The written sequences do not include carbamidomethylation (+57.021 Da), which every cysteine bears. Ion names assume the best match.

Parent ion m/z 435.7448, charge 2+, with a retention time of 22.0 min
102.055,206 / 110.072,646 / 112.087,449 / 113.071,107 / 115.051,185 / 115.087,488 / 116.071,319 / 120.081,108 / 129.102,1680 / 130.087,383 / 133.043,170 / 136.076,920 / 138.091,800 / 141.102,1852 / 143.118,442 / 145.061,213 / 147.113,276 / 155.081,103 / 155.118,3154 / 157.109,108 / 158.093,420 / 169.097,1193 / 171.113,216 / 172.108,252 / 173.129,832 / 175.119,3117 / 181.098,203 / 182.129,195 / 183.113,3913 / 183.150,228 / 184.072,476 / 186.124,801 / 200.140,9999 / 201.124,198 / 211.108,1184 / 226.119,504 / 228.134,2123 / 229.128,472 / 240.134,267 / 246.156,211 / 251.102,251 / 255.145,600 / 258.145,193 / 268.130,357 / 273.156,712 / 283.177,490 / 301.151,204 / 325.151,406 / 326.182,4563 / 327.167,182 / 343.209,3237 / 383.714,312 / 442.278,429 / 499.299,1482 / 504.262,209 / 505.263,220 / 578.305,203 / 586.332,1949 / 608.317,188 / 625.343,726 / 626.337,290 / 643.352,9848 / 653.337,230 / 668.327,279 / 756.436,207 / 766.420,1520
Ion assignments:
175.119,y1
246.156,y2
343.209,y3
442.278,y4
499.299,y5
586.332,y6
643.352,y7
756.436,y8
228.134,b2
157.109,y1-H2O
158.093,y1-NH3
229.128,y2-NH3
326.182,y3-NH3
211.108,b2-NH3
268.130,b3-NH3
200.140,a2
141.102,int(PA-CO)
143.118,int(LG-CO)
145.061,int(GS)
169.097,int(PA)
171.113,int(LG)
240.134,int(LGS-H2O)
258.145,int(LGS)
301.151,int(GSGV)
112.087,Imm-R-NH3
Sequence: NLGSGVPAR
Probability: 0.99
Explained intensity: 65%
Bonds covered: 8 of 8

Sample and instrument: The sample analysed here came from Equus caballus. Sample details: material: synovial fluid; extract: native (no depletion). Digestion: trypsin. Mass spectrometer used: Q Exactive.